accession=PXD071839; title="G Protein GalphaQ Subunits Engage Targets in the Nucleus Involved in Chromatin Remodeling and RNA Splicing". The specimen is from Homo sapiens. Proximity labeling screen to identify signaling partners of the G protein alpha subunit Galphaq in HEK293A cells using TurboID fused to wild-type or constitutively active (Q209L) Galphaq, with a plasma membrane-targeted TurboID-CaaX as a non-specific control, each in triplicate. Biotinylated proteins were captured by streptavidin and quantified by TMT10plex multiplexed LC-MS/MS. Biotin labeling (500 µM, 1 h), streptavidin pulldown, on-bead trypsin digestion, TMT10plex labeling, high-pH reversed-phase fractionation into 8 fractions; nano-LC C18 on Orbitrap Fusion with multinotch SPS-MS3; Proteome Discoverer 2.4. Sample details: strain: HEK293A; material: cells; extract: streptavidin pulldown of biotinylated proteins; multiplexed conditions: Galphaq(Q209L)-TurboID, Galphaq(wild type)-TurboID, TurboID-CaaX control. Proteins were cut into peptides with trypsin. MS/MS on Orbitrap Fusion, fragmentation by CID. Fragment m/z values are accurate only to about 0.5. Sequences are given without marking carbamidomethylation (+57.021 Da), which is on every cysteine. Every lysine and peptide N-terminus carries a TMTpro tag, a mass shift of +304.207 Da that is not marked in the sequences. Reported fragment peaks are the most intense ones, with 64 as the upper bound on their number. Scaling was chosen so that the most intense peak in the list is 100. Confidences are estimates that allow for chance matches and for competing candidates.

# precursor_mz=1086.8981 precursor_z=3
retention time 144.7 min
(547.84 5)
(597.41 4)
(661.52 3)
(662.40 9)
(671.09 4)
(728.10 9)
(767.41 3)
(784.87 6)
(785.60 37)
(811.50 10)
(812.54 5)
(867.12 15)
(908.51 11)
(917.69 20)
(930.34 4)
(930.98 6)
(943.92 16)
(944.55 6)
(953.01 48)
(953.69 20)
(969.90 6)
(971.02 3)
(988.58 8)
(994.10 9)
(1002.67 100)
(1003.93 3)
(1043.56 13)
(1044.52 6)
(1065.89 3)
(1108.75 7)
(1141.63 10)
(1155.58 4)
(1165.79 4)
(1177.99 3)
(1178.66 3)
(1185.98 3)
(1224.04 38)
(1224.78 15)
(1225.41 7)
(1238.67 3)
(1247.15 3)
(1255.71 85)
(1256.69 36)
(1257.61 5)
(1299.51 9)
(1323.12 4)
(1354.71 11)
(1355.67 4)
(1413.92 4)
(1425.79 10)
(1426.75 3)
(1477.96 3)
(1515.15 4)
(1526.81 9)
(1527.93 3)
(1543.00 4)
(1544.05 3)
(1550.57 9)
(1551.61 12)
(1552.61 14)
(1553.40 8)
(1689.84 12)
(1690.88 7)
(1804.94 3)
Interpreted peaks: 767.41 [y6], 930.34 [y7 +Y], 1043.56 [y8 +L], 1255.71 [y10 +PD], 1354.71 [y11 +V], 1425.79 [y12 +A], 1526.81 [y13 +T], 1689.84 [y14 +Y], 1804.94 [y15 +D], 1299.51 [y19++], 662.40 [b3 +ELD], 547.84 [b4++ +K], 597.41 [b5++ +V], 671.09 [b6++ +F], 728.10 [b7++ +N], 785.60 [b8++ +D], 867.12 [b9++ +Y], 917.69 [b10++ +T], 953.01 [b11++ +A], 1002.67 [b12++ +V], 1108.75 [b14++ +PD], 1543.00 [b21++], 1141.63 [y9-NH3], 908.51 [b10-H2O++], 1044.52 [y8 iso1], 1256.69 [y10 iso1], 1355.67 [y11 iso1], 1426.75 [y12 iso1], 1527.93 [y13 iso1], 1690.88 [y14 iso1]
Best match: ELDKVFNDYTAVPDLYFENAMR - 99%
Mods: only the fixed ones | Calculated mass: 3257.6564 Da | From protein: Endothelin-converting enzyme 1 (ECE1, P42892) | Species: Homo sapiens | Order not fixed by the main ion series: E1-D3, P13-D14, F17-M21